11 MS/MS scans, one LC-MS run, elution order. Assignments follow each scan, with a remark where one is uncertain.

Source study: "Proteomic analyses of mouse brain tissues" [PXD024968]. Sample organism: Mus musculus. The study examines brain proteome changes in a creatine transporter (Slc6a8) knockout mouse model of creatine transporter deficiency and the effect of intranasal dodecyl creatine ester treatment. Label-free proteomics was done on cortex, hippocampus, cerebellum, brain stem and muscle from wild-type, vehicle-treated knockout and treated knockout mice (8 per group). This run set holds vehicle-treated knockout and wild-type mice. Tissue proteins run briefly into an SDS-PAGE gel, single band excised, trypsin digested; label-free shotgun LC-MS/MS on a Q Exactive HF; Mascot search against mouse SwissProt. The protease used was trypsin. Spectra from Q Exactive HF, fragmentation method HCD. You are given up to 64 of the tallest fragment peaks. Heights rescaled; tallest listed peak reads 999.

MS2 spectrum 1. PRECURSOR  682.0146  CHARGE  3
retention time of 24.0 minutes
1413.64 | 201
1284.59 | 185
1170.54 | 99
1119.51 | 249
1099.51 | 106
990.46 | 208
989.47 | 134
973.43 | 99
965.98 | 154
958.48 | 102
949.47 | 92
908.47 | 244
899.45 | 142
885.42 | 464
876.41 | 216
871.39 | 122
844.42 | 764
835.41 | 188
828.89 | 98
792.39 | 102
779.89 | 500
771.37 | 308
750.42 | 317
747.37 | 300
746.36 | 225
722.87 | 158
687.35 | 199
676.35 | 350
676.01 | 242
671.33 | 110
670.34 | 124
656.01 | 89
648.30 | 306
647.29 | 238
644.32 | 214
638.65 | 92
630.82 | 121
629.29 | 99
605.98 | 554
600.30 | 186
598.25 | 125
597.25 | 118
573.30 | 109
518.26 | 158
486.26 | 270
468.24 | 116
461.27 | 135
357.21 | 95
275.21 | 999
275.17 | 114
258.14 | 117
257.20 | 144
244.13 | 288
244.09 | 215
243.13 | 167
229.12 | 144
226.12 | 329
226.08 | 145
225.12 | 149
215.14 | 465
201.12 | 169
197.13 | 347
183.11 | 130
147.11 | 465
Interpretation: no confident match
Measured neutral mass: 2043.022 Da

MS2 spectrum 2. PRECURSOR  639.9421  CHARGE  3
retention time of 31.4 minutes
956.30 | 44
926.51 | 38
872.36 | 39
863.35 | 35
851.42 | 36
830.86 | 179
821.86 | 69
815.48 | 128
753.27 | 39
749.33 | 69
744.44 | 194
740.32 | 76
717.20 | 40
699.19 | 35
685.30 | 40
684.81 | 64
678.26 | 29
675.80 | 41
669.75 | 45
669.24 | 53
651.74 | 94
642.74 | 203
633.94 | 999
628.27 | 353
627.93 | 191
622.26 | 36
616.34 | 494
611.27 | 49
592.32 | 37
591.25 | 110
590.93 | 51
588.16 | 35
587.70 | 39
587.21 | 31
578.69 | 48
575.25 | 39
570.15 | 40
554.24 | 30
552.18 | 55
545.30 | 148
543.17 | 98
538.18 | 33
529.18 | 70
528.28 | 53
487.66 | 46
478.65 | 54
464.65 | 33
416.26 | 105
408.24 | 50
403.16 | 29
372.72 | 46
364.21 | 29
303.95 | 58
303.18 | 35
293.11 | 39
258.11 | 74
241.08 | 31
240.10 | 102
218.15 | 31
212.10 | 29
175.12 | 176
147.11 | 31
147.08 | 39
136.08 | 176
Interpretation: EQYEEEQEAKAELQR plus a calcium ion in place of two protons (+37.947 Da), site not determined
Confidence: 0.90
Measured neutral mass: 1916.804 Da
Annotated peaks:
- 633.94: precursor-H2O+++
- 616.34: y5+
- 642.74: b10-H2O++
- 744.44: y6+
- 830.86: y13++
- 175.12: y1+
- 136.08: imm Y
- 545.30: y4+
- 815.48: y7+
- 416.26: y3+
- 240.10: b2-H2O+
- 651.74: b10++
- 740.32: y12-H2O++
- 258.11: b2+
- 821.86: y13-H2O++
- 749.33: y12++
- 684.81: y11++
- 528.28: y4-NH3+
- 408.24: y7++
- 611.27: y10-H2O++
- 372.72: y6++
- 956.30: b7-H2O+
- 675.80: y11-H2O++
- 872.36: b14++
- 293.11: internal YE
- 926.51: y8-H2O+
- 303.18: y2+
- 863.35: b14-H2O++
- 241.08: b2-NH3+
- 554.24: y13+++
- 678.26: b11-H2O++
- 403.16: b3-H2O+
- 364.21: y6-NH3++

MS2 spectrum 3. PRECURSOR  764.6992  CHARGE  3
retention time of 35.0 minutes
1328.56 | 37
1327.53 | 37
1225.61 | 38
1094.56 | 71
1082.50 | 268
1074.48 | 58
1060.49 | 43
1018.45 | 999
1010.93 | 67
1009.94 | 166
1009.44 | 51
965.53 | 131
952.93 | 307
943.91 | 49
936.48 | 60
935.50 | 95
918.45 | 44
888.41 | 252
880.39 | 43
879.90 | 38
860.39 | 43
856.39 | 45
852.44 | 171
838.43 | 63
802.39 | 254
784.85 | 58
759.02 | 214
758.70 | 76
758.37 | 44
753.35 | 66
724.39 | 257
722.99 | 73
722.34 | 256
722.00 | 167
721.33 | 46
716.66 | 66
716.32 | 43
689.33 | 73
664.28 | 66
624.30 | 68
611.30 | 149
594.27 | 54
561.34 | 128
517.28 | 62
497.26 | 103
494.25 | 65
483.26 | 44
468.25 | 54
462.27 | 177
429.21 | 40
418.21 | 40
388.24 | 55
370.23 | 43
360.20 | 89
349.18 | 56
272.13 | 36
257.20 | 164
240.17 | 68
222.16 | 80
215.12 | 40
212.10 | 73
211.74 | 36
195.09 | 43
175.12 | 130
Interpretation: KKMEGDLNEMEIQLNHANR plus a sodium ion in place of a proton (+21.982 Da), site not determined
Confidence: 0.90
Measured neutral mass: 2291.076 Da
Annotated peaks:
- 1018.45: y17++
- 952.93: y16++
- 1082.50: y18++
- 724.39: y6+
- 722.34: y18+++ isotope
- 802.39: y13++
- 888.41: y15++
- 759.02: precursor-NH3+++
- 852.44: y7+
- 722.00: y18+++
- 1009.94: y17-NH3++
- 257.20: b2+
- 611.30: y5+
- 965.53: y8+
- 175.12: y1+
- 497.26: y4+
- 360.20: y3+
- 758.70: precursor-H2O+++
- 689.33: b6+
- 1094.56: y9+
- 240.17: b2-NH3+
- 664.28: b11++
- 517.28: b4+
- 784.85: b13++
- 388.24: b3+
- 594.27: y5-NH3+
- 1009.44: y17-H2O++
- 943.91: y16-H2O++
- 483.26: y8++
- 370.23: b3-H2O+
- 418.21: y7-NH3++
- 879.90: y15-NH3++
- 1225.61: y10+
- 272.13: y2-NH3+

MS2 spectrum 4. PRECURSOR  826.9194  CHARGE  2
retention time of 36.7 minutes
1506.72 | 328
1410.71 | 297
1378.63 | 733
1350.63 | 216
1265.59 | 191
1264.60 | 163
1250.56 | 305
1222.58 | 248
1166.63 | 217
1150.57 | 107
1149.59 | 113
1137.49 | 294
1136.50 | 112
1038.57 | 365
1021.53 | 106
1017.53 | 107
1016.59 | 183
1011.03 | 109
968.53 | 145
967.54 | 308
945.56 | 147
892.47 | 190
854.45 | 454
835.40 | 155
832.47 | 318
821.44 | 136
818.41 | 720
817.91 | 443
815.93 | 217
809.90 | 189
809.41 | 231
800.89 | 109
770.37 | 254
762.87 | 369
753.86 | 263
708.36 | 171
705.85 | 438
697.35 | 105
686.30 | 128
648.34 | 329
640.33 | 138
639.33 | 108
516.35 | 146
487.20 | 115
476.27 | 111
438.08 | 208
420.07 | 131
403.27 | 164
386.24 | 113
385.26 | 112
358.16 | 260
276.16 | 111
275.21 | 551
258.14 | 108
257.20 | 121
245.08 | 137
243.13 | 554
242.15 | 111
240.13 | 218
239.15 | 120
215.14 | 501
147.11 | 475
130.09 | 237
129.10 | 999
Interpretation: no confident match
Measured neutral mass: 1651.824 Da

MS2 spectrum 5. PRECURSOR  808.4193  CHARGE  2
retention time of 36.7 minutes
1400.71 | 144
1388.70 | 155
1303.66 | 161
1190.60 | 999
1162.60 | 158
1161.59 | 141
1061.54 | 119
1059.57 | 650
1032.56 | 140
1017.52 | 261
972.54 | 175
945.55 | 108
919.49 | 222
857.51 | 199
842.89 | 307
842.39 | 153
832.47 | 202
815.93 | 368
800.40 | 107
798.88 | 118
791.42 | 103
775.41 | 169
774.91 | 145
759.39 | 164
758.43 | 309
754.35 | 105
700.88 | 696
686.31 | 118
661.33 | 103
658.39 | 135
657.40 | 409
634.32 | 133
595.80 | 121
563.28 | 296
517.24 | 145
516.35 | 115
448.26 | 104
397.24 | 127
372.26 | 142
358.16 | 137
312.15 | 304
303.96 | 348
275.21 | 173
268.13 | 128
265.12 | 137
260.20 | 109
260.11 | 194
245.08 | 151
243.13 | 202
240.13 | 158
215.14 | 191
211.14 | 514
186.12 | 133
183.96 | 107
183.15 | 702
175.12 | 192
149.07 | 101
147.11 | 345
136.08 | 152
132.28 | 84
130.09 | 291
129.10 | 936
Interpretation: VDPIMSDVTPTSPKK via the M+1 peak
Confidence: 0.90
PTMs: none; Source protein: Nascent polypeptide-associated complex subunit alpha, muscle-specific form (Naca, P70670); Measured neutral mass: 1614.824 Da (M+1 peak); Order not shown by the fragments: V1-D2, P10-S12
Annotated peaks:
- 1190.60: y11+
- 129.10: y1-H2O+
- 700.88: y13++
- 1059.57: y10+
- 657.40: y6+
- 147.11: y1+
- 758.43: y7+
- 312.15: b3+
- 130.09: y1-NH3+
- 857.51: y8+
- 972.54: y9+
- 275.21: y2+
- 372.26: y3+
- 595.80: y11++

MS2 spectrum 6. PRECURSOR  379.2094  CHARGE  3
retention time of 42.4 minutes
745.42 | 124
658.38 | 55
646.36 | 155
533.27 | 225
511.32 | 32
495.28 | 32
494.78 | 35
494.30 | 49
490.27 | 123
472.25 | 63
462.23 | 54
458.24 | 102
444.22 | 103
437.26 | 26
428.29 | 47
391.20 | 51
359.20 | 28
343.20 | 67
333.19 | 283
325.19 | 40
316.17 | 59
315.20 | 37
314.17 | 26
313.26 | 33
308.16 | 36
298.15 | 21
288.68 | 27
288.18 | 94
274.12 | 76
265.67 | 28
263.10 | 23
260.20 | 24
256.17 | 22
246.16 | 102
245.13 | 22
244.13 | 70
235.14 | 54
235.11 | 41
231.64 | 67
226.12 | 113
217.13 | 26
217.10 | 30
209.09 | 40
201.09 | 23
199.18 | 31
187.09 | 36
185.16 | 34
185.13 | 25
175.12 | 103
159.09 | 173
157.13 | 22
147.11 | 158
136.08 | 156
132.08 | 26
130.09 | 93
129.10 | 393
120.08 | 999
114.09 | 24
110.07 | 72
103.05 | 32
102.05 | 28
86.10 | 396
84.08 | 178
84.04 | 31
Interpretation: FDKVLAEWK
Confidence: 0.99
PTMs: none; Measured neutral mass: 1134.606 Da; Order not shown by the fragments: A6-E7
Annotated peaks:
- 120.08: imm F
- 86.10: imm L/I
- 129.10: y1-H2O+
- 333.19: y2+
- 533.27: y4+
- 84.08: imm K-NH3
- 159.09: imm W
- 147.11: y1+
- 646.36: y5+
- 745.42: y6+
- 490.27: b4+
- 444.22: y3-H2O+
- 130.09: y1-NH3+
- 244.13: internal DK
- 343.20: internal DKV
- 472.25: b4-H2O+
- 316.17: y2-NH3+
- 391.20: b3+
- 235.11: a2+
- 494.78: y8++
- 84.04: imm E-H2O
- 102.05: imm E
- 437.26: y7++
- 314.17: internal LAE
- 185.13: internal LA
- 201.09: internal AE
- 263.10: b2+
- 157.13: internal LA-CO

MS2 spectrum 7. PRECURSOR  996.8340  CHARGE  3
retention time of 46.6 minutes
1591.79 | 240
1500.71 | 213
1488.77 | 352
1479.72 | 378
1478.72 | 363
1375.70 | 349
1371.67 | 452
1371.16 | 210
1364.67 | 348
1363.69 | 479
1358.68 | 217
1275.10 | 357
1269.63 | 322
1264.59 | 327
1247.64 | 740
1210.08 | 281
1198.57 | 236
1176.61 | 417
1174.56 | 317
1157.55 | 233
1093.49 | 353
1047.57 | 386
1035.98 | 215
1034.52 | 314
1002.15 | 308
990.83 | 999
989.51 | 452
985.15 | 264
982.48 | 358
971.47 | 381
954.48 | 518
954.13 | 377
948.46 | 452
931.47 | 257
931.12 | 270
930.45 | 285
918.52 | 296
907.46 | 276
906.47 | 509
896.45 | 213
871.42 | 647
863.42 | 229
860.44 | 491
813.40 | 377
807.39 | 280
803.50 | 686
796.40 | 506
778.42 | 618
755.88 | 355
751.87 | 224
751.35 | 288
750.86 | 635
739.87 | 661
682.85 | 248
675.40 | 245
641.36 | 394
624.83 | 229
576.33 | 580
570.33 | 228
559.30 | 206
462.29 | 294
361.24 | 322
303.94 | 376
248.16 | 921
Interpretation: KALQEAHQQTLDDLQAEEDKVNTLTK with a sodium ion in place of a proton (+21.982 Da) (unlocalised)
Confidence: 0.90
Measured neutral mass: 2987.480 Da
Annotated peaks:
- 990.83: precursor-H2O+++
- 248.16: y2+
- 1247.64: y11+
- 803.50: y7+
- 871.42: b15++
- 750.86: b13++
- 778.42: b7+
- 576.33: y5+
- 906.47: b8+
- 1363.69: b12+
- 1176.61: y10+
- 641.36: b6+
- 1047.57: y9+
- 971.47: b17++
- 813.40: y14++
- 954.13: y25+++
- 1093.49: b19++
- 1488.77: y13+
- 1375.70: y12+
- 361.24: y3+
- 1174.56: y20++
- 1034.52: b9+
- 918.52: y8+
- 462.29: y4+
- 1210.08: y21++
- 807.39: b14++
- 675.40: y6+
- 1198.57: b21-NH3++
- 1157.55: b20++
- 624.83: b11++
- 570.33: b5+
- 1358.68: y12-NH3+
- 1035.98: b18++
- 1500.71: b13+
- 1371.16: b24++
- 559.30: b10-H2O++

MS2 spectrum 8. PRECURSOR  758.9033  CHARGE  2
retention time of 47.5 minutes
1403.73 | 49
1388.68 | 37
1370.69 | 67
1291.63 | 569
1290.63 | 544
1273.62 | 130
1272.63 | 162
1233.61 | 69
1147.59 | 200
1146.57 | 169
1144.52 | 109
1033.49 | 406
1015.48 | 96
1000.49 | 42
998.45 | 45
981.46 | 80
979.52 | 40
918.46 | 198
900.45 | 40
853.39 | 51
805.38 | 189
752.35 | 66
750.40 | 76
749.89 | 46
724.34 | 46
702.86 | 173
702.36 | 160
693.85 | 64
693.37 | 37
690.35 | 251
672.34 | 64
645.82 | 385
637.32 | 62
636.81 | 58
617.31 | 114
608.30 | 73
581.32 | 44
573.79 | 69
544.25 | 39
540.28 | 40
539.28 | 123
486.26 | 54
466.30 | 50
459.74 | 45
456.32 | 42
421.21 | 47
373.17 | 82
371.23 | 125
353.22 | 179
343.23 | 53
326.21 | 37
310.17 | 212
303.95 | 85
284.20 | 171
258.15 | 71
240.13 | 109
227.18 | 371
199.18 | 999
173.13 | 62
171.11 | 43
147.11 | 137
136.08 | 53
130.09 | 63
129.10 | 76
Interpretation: none found
Measured neutral mass: 1515.792 Da

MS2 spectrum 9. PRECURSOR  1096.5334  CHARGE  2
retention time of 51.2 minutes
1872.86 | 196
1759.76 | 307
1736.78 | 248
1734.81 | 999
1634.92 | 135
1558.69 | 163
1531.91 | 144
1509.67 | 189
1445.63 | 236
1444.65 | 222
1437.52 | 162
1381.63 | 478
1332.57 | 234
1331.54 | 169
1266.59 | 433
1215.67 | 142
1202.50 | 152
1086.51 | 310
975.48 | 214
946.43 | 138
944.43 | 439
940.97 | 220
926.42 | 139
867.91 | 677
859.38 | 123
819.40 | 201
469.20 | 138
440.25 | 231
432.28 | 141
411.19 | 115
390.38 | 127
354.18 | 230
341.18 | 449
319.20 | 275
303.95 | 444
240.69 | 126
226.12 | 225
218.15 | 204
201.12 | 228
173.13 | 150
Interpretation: SLASVPQQN[+0.9840]GFSGVSETAGAQR
Confidence: 0.90
PTMs: deamidation on N9; Source protein: Synaptopodin-2 (Synpo2, Q91YE8); Measured neutral mass: 2191.052 Da; Order not shown by the fragments: S1-L2, A3-V5, P6-Q7, G10-S12, G13-V14, S15-R22
Annotated peaks:
- 1734.81: y17+
- 867.91: y17++
- 1381.63: y14+
- 341.18: b4-H2O+
- 1266.59: y13+
- 440.25: b5-H2O+
- 354.18: internal PQQ
- 201.12: b2+
- 226.12: internal PQ
- 975.48: y10+
- 819.40: y8+
- 1872.86: b20-NH3+
- 1509.67: y15+
- 173.13: a2+
- 469.20: internal PQQN[+0.9840]
- 859.38: y17-NH3++

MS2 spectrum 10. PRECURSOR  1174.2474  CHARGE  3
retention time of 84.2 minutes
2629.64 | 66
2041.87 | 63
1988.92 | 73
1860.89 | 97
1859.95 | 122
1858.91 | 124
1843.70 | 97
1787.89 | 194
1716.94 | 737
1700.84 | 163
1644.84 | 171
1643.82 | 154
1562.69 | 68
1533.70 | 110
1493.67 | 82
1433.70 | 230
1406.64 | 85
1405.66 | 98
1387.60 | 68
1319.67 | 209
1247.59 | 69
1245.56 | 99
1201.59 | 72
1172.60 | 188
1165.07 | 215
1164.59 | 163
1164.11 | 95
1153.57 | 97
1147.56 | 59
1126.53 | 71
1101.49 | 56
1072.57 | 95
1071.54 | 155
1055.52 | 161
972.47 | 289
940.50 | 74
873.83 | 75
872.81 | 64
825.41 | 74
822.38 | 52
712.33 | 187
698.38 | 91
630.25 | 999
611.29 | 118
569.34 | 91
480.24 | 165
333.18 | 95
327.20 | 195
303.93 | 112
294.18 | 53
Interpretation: LNVKNEELDAM[+15.9949]MKEASGPINFTVFLTMFGEK via the M+1 peak
Confidence: 0.50
Other contenders: LNVKNEELDAMM[+15.9949]KEASGPINFTVFLTMFGEK via the M+1 peak, 0.50
The fragments leave the site open.
Measured neutral mass: 3519.720 Da (M+1 peak)
Annotated peaks (top candidate):
- 972.47: y8+
- 1433.70: y12+
- 1319.67: y11+
- 327.20: b3+
- 1787.89: y16+
- 1172.60: y10+
- 712.33: y6+
- 480.24: y4+
- 1700.84: y15+
- 1055.52: b9+
- 1071.54: y9+
- 1643.82: y14+
- 1858.91: y17+
- 611.29: y5+
- 333.18: y3+
- 569.34: b5+
- 698.38: b6+
- 940.50: b8+
- 825.41: y7+
- 1387.60: b12-NH3+
- 822.38: b14-H2O++

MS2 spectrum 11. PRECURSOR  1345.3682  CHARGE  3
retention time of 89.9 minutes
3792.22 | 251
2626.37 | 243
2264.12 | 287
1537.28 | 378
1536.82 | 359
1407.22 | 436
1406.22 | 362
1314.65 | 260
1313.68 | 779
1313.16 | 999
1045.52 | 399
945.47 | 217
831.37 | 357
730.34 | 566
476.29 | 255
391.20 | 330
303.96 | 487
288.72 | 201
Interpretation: GLYGINEDVFLSVPC[+57.0215]ILGQNGISDVVKVTLTPEEEAR via the M+2 peak
Confidence: 0.55
Measured neutral mass: 4033.083 Da (M+2 peak)
Annotated peaks:
- 1313.16: y24++
- 730.34: y6+
- 1045.52: y9+
- 1406.22: y26++
- 831.37: y7+
- 391.20: b4+